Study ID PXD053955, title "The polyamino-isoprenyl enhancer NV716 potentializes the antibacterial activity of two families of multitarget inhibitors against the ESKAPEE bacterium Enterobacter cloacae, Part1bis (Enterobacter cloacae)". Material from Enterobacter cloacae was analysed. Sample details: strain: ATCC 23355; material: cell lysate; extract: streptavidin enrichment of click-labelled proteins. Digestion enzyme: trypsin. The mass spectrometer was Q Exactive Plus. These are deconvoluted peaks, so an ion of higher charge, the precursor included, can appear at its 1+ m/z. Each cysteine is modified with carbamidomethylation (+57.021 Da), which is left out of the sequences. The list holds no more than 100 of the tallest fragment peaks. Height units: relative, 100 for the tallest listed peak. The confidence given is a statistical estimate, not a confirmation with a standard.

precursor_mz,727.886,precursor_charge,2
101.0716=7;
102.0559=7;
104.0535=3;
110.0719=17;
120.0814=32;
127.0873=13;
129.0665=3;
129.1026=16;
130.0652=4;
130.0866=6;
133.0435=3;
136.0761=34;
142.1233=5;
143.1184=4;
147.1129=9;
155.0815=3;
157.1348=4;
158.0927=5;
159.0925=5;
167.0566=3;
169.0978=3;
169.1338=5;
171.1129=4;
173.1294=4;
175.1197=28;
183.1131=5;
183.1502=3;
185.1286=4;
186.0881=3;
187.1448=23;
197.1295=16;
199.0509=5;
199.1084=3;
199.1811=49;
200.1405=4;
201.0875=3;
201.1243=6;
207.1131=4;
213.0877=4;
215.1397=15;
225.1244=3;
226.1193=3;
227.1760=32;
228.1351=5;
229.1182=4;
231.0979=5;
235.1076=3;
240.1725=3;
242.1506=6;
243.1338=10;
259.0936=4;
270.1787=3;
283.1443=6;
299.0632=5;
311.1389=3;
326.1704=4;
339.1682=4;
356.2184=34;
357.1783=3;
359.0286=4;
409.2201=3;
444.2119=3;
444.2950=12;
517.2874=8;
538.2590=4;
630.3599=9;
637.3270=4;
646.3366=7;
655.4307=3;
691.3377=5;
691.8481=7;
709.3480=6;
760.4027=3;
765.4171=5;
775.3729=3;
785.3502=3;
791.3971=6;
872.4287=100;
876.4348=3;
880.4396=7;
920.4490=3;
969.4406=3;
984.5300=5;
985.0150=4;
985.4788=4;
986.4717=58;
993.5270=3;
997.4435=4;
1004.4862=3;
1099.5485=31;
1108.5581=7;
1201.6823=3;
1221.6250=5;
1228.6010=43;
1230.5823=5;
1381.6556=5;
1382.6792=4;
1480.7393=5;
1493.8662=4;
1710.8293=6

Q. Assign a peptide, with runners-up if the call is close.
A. IIEINPEEGWVR
Probability correct: 99%
Other possibilities: -

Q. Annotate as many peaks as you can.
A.
- E immonium, 102.0559
- y1-NH3, 158.0927
- W immonium, 159.0925
- y1, 175.1197
- a2, 199.1811
- int. IN-CO, 200.1405
- int. IE-CO, 215.1397
- int. IE-H2O, 225.1244
- b2, 227.1760
- int. IN, 228.1351
- int. EE-CO, 231.0979
- int. IE, 243.1338
- int. EE, 259.0936
- int. EIN-H2O, 339.1682
- b3, 356.2184
- int. EIN, 357.1783
- y4, 517.2874
- y5, 646.3366
- y6, 775.3729
- y7, 872.4287
- y8-NH3, 969.4406
- y8, 986.4717
- y9, 1099.5485
- y10, 1228.6010

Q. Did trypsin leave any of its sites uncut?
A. Zero.

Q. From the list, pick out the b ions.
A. b2 and b3.